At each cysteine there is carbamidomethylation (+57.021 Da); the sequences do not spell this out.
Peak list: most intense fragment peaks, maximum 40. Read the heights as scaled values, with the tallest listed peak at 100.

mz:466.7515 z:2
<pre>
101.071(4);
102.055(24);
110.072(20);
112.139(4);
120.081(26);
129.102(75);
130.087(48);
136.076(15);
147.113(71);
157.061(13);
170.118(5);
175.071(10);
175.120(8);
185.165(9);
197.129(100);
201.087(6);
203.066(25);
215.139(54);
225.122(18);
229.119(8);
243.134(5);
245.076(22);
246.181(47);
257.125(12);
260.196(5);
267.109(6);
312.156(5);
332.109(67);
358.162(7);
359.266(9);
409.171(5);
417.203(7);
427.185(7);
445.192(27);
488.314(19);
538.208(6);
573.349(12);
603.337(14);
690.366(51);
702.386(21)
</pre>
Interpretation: ELSDEIVK, 0.99
Modifications: none; Elemental formula: C40H69N9O16; Theoretical neutral mass: 931.4862 Da; Mass error: +2.4 ppm; Intensity explained: 67%; Bond coverage: 6 of 7; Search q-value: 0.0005; Protein: Outer membrane protein (TPE_0345, S6A2N8)
Annotated peaks: 102.055 = a1, 129.102 = y1-H2O, 130.087 = y1-NH3, 147.113 = y1, 175.071 = int SD-CO, 203.066 = int SD, 215.139 = a2, 225.122 = b2-H2O, 243.134 = b2, 245.076 = int DE, 246.181 = y2, 312.156 = b3-H2O, 332.109 = int SDE, 358.162 = int DEI, 359.266 = y3, 427.185 = b4-H2O, 445.192 = b4, 488.314 = y4, 603.337 = y5, 690.366 = y6

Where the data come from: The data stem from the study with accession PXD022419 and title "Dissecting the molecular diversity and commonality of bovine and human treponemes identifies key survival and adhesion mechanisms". Conditions of this sample: organism: Treponema pedis; material: cell pellet. Proteins were digested with trypsin. The instrument was Q Exactive.